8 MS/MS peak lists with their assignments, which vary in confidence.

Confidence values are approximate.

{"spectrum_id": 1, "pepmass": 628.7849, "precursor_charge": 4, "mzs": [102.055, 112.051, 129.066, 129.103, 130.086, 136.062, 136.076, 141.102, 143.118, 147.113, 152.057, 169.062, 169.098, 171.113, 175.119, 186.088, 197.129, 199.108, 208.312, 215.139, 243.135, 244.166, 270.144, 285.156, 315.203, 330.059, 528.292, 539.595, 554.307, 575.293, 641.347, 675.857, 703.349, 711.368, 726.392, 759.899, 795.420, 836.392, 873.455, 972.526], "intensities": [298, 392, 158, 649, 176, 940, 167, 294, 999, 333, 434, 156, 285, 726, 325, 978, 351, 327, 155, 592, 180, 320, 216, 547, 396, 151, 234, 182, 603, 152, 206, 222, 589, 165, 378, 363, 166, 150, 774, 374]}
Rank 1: AVEIEEADSEREEEGKDVT[+79.9663]PAK picked at isotope +1 (40%) or AVEIEEADS[+79.9663]EREEEGKDVTPAK picked at isotope +1 (20%)
Peak labels (first sequence): 102.055 -> E immonium, 129.103 -> y1-H2O, 130.086 -> y1-NH3, 143.118 -> a2, 147.113 -> y1, 171.113 -> b2, 315.203 -> y3, 836.392 -> y15-H3PO4++

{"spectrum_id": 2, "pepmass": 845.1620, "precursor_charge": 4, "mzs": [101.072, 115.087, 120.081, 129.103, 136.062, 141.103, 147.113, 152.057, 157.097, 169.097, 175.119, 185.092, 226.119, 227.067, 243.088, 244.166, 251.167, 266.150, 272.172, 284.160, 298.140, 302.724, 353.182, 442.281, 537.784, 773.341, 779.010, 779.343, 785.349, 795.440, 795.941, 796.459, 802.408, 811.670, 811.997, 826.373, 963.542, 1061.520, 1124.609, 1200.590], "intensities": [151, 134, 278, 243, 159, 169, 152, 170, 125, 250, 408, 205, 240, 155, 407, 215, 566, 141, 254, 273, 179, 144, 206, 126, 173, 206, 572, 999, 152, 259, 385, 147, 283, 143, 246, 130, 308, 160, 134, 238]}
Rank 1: not identified

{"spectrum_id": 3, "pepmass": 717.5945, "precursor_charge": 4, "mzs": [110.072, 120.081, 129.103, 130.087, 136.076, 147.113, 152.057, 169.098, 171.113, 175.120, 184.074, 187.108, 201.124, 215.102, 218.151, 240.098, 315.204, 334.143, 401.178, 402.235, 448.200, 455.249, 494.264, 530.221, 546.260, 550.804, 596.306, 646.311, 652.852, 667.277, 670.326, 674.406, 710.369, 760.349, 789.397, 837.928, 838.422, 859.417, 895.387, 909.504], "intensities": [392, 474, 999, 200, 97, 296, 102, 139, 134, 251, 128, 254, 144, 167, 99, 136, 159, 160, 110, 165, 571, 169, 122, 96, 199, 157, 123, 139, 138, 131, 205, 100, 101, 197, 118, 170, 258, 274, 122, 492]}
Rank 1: REDEHLDIT[+79.9663]PTISQNGAPTNAHLTR picked at isotope +1 (80%)
Peak labels: 110.072 -> H immonium, 175.120 -> y1, 334.143 -> b5++, 401.178 -> b3, 448.200 -> b7++, 455.249 -> y8++, 530.221 -> b4, 546.260 -> b9-H3PO4++, 667.277 -> b5, 895.387 -> b7

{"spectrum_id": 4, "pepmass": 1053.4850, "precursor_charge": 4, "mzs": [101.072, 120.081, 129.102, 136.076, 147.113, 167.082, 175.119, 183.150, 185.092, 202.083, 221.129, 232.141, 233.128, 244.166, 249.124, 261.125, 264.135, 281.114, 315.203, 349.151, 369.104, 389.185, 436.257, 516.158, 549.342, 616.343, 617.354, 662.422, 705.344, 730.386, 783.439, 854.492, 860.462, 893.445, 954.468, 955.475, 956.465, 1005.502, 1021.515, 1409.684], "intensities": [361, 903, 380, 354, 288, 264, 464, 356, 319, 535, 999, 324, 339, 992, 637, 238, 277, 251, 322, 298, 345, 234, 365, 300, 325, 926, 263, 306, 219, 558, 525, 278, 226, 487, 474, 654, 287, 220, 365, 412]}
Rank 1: SNFSTQYPAS[+79.9663]PPATQVPHNPGGQQQTPYQQYNPSSLGR picked at isotope +1 (35%) or SNFSTQY[+79.9663]PASPPATQVPHNPGGQQQTPYQQYNPSSLGR picked at isotope +1 (5%) or SNFST[+79.9663]QYPASPPATQVPHNPGGQQQTPYQQYNPSSLGR picked at isotope +1 (5%) or SNFS[+79.9663]TQYPASPPATQVPHNPGGQQQTPYQQYNPSSLGR picked at isotope +1 (5%)
Peak labels (first sequence): 101.072 -> Q immonium, 120.081 -> F immonium, 136.076 -> Y immonium, 175.119 -> y1, 202.083 -> b2, 232.141 -> y2, 349.151 -> b3, 389.185 -> internal QYP, 616.343 -> y6, 705.344 -> y12++, 730.386 -> y7, 893.445 -> y8, 1021.515 -> y9, 1409.684 -> y12

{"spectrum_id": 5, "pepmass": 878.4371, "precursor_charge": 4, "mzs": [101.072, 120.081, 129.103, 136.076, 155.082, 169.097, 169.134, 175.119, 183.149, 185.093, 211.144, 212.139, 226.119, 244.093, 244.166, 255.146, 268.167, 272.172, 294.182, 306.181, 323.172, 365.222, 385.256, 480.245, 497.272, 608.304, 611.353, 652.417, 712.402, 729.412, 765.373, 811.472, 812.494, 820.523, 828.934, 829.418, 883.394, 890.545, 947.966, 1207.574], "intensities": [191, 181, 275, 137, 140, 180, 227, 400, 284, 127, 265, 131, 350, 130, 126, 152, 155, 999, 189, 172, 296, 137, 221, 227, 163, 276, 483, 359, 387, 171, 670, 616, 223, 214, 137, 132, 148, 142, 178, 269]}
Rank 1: KNS[+79.9663]ILTQNEPQRAPS[+79.9663]PAPPVADQVVTPIEPR picked at isotope +1 (30%) or KNSILT[+79.9663]QNEPQRAPS[+79.9663]PAPPVADQVVTPIEPR picked at isotope +1 (25%)
Peak labels (first sequence): 101.072 -> Q immonium, 175.119 -> y1, 226.119 -> b2-NH3, 255.146 -> y2-NH3, 268.167 -> internal PVA, 272.172 -> y2, 294.182 -> internal PPV, 306.181 -> y5++, 365.222 -> internal APPV, 480.245 -> internal PPVAD, 497.272 -> y4-NH3, 608.304 -> internal PPVADQ, 611.353 -> y5, 712.402 -> y6, 811.472 -> y7, 829.418 -> b14++, 947.966 -> b17-H3PO4++

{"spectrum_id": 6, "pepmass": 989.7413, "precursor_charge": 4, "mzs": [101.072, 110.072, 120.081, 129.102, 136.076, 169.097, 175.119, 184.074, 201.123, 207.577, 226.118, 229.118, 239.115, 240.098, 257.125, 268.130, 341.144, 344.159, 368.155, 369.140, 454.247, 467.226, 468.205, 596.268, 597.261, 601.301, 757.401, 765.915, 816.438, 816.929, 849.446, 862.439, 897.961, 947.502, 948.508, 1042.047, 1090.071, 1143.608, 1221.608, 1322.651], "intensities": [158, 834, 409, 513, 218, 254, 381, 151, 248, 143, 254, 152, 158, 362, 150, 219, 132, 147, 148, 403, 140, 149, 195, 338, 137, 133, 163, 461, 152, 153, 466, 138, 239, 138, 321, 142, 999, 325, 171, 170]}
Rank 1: QQEVEPPMKS[+79.9663]PAM[+15.9949]LLPSTVYTPPTSAFNRPFIQR picked at isotope +2 (30%) or QQEVEPPM[+15.9949]KS[+79.9663]PAMLLPSTVYTPPTSAFNRPFIQR picked at isotope +2 (30%)
Peak labels (first sequence): 101.072 -> a1, 120.081 -> F immonium, 136.076 -> Y immonium, 169.097 -> internal PA, 175.119 -> y1, 201.123 -> internal TV, 229.118 -> internal EV, 239.115 -> b2-H2O, 240.098 -> b2-NH3, 257.125 -> b2, 368.155 -> b3-H2O, 369.140 -> b3-NH3, 454.247 -> internal PPMK, 467.226 -> b4-H2O, 468.205 -> b4-NH3, 596.268 -> b5-H2O, 601.301 -> internal PPTSAF, 757.401 -> y13-NH3++, 765.915 -> y13++, 816.438 -> y14++, 947.502 -> y16++, 1090.071 -> y19++

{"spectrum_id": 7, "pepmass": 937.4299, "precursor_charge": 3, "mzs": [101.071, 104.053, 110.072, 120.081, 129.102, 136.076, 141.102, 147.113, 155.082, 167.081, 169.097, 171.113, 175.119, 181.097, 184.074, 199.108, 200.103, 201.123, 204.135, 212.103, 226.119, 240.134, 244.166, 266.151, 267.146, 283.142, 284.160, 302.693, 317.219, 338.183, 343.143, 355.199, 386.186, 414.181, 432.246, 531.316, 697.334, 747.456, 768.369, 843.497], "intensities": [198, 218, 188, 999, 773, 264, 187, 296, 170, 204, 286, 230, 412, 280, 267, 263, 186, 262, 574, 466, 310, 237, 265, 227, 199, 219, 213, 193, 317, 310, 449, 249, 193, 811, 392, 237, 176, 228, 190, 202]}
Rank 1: AAS[+79.9663]MAPSVAPTFSTTDT[+79.9663]AVAQIVDIGK picked at isotope +1 (35%) or AAS[+79.9663]MAPSVAPTFSTT[+79.9663]DTAVAQIVDIGK picked at isotope +1 (15%) or AAS[+79.9663]MAPSVAPTFS[+79.9663]TTDTAVAQIVDIGK picked at isotope +1 (10%) or AAS[+79.9663]MAPSVAPTFST[+79.9663]TDTAVAQIVDIGK picked at isotope +1 (10%)
Peak labels (first sequence): 101.071 -> Q immonium, 104.053 -> M immonium, 120.081 -> F immonium, 129.102 -> y1-H2O, 141.102 -> internal AP-CO, 147.113 -> y1, 169.097 -> internal AP, 171.113 -> internal VA, 181.097 -> internal PT-H2O, 199.108 -> internal PT, 200.103 -> internal AQ, 204.135 -> y2, 212.103 -> b3-H3PO4, 266.151 -> internal PSV-H2O, 284.160 -> internal PSV, 317.219 -> y3, 343.143 -> b4-H3PO4, 355.199 -> internal APSV, 414.181 -> b5-H3PO4, 432.246 -> y4, 531.316 -> y5, 697.334 -> b8-H3PO4, 768.369 -> b9-H3PO4, 843.497 -> y8

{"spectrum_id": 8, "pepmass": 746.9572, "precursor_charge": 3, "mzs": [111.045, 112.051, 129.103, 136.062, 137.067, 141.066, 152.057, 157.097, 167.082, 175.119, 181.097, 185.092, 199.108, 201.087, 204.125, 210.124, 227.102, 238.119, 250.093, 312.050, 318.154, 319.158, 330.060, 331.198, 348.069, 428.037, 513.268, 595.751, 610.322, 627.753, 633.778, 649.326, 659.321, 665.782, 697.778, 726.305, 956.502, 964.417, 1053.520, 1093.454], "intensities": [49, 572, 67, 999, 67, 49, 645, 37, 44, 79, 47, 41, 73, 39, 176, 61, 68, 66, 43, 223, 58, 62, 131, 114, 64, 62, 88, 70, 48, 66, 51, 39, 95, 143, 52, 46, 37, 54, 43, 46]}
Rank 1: unidentified

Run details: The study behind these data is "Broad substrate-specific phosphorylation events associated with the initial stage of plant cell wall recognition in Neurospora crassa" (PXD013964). This sample is of Neurospora crassa origin. For digestion, trypsin was used. For these measurements the instrument was Q Exactive.